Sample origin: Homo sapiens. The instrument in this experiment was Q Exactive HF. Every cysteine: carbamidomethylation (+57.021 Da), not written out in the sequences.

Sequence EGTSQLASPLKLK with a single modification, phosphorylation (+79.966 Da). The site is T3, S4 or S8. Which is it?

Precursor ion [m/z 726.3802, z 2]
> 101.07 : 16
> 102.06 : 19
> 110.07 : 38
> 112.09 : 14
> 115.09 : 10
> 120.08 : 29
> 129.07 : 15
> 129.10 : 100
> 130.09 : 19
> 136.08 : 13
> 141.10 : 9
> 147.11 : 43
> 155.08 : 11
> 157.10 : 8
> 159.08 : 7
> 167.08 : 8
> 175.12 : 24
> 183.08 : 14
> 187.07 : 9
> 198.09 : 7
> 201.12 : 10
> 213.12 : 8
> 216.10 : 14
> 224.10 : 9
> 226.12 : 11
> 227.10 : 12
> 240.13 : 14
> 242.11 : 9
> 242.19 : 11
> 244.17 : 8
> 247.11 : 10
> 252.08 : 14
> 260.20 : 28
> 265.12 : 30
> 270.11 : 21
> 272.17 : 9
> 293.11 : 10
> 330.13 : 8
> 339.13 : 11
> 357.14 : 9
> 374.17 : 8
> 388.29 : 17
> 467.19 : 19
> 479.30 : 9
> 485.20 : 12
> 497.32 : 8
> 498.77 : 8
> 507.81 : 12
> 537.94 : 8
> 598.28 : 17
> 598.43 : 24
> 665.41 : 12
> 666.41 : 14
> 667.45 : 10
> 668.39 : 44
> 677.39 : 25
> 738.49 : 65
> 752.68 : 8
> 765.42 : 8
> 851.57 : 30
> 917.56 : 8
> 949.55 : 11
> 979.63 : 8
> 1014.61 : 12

Agreement with y6 at 765.42 and y8 at 949.55 is found for S8 but not for S4. Checked against y6 at 765.42 and y8 at 949.55: S8 fits, no fit for T3. Result: site S8, EGTSQLAS[Phospho]PLKLK.

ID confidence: near certain
Peak labels:
ion	m/z
imm. Q	101.07
a1	102.06
y1-H2O	129.10
y1-NH3	130.09
y1	147.11
a2	159.08
b2	187.07
y2-H2O	242.19
y2	260.20
b3-H2O	270.11
b4-H2O	357.14
int. GTSQ	374.17
y3	388.29
b5-H2O	485.20
b6-H2O	598.28
y5	598.43
y6-H3PO4	667.45
p-H3PO4^2	677.39
y7-H3PO4	738.49
y6	765.42
y8-H3PO4	851.57
y8	949.55
y9-H3PO4	979.63